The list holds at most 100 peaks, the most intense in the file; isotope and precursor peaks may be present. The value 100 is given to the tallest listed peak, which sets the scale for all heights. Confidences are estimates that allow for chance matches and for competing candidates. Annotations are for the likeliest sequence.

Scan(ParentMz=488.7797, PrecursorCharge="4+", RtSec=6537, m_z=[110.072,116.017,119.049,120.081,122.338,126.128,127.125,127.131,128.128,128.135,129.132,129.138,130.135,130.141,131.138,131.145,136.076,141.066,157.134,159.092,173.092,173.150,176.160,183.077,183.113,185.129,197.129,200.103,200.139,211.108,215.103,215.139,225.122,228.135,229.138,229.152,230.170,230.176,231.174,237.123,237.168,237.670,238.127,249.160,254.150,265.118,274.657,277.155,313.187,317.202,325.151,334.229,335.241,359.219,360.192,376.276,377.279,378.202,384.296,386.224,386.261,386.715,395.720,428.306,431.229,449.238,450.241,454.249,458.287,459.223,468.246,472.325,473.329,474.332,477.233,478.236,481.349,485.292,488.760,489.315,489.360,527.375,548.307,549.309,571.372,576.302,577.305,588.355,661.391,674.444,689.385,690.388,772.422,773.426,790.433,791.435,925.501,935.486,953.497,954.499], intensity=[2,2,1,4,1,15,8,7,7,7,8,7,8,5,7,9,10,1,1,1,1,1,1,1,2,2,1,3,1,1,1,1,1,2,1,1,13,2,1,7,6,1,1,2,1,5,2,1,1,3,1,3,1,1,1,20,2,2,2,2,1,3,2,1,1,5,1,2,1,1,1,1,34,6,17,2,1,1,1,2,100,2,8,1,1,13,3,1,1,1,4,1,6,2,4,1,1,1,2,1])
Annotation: 473.329 -> y2 | 376.276 -> y1 | 477.233 -> b2 | 126.128 -> reporter | 230.170 -> intact tag | 576.302 -> b3 | 136.076 -> imm. Y | 131.145 -> reporter | 129.132 -> reporter | 548.307 -> a3 | 127.125 -> reporter | 130.135 -> reporter | 237.123 -> internal TY-CO | 129.138 -> reporter | 127.131 -> reporter | 128.128 -> reporter | 128.135 -> reporter | 131.138 -> reporter | 237.168 -> y2²⁺ | 474.332 -> y2 isotope | 772.422 -> b5-H2O | 449.238 -> a2 | 130.141 -> reporter | 265.118 -> internal TY | 689.385 -> b4 | 790.433 -> b5 | 317.202 -> b1 | 577.305 -> b3 isotope | 200.103 -> internal AQ | 478.236 -> b2 isotope | 378.202 -> internal ITY | 953.497 -> b6 | 185.129 -> internal LA | 249.160 -> internal YL-CO | 377.279 -> y1 isotope | 228.135 -> internal QV | 773.426 -> b5-H2O isotope | 935.486 -> b6-H2O | 277.155 -> internal YL | 237.670 -> y2²⁺ isotope | 549.309 -> a3 isotope | 588.355 -> y3 | 791.435 -> b5 isotope | 157.134 -> internal LA-CO | 690.388 -> b4 isotope | 313.187 -> internal LAQ | 459.223 -> b2-H2O | 197.129 -> internal IT-H2O | 954.499 -> b6 isotope | 238.127 -> internal TY-CO isotope | 661.391 -> a4 | 231.174 -> intact tag isotope | 215.139 -> internal IT | 200.139 -> internal QV-CO | 360.192 -> internal ITY-H2O | 925.501 -> a6 | 215.103 -> internal VD | 450.241 -> a2 isotope
Match: (+229.16)-SC(+57.02)VITYLAQVDPK(+229.16)
Confidence: 99%
Formula: C82[13C]8H148N18[15N]2O25S
Precursor error: +2.2 ppm
Matched intensity: 65%
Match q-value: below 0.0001
Source protein: START domain-containing protein 10 (STARD10, Q9Y365)
Taxon: Homo sapiens

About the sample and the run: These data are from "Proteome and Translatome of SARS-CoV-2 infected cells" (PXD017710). Source species: Homo sapiens. Sample details: run type: fraction series; material: cells; fraction: 6. Proteins were digested with trypsin. The instrument was Q Exactive HF, and the fragmentation method was HCD.